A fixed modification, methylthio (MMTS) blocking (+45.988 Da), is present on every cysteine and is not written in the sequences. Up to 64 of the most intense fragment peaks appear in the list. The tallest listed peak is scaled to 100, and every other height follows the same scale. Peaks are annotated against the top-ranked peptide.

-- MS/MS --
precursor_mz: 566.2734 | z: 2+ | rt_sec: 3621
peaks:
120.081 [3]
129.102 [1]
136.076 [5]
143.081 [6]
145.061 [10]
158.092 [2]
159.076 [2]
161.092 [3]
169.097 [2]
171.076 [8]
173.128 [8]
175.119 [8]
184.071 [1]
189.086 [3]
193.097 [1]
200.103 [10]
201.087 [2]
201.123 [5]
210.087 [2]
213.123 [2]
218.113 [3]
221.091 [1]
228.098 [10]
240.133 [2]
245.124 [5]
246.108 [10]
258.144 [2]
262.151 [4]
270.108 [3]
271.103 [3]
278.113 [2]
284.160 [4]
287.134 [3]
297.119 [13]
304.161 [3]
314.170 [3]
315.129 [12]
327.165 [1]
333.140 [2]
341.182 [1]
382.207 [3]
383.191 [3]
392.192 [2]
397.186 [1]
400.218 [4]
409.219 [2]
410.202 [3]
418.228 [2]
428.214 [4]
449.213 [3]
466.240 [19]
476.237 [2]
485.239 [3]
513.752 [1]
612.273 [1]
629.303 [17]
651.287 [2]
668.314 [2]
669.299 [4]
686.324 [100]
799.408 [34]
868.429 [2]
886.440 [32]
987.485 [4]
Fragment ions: {"Imm-F": 120.081, "Imm-Y": 136.076, "b2": 145.061, "y1-NH3": 158.092, "internal GT": 159.076, "internal TS-CO": 161.092, "internal TS-H2O": 171.076, "internal SL-CO": 173.128, "y1": 175.119, "internal TS": 189.086, "internal GY-CO": 193.097, "internal SL": 201.123, "a3": 218.113, "internal GY": 221.091, "b3-H2O": 228.098, "internal SLG-H2O": 240.133, "y2-NH3": 245.124, "b3": 246.108, "internal SLG": 258.144, "y2": 262.151, "internal GYG": 278.113, "b4-H2O": 315.129, "b4": 333.140, "y3-NH3": 392.192, "y3": 409.219, "b5-H2O": 428.214, "y4-NH3": 449.213, "y4": 466.240, "b6-H2O": 485.239, "y10-H2O(2+)": 513.752, "y5-NH3": 612.273, "y5": 629.303, "y6-H2O": 668.314, "y6-NH3": 669.299, "y6": 686.324, "y7": 799.408, "y8-H2O": 868.429, "y8": 886.440, "y9": 987.485}
What it could be:
1. SGTSLGYGFSR: confident, 99%
Elemental formula: C49H74N14O17 | Calculated mass: 1130.5356 Da | Error: -3.0 ppm | Intensity explained: 81% | Bond coverage: 9 of 10 | From protein: RCK N-terminal domain-containing protein (MARPO_0055s0072, A0A2R6WVD4) | Taxon: Marchantia polymorpha

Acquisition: Species of origin: Marchantia polymorpha. Digestion: trypsin. Instrument: Orbitrap Exploris 480 (fragmentation by HCD).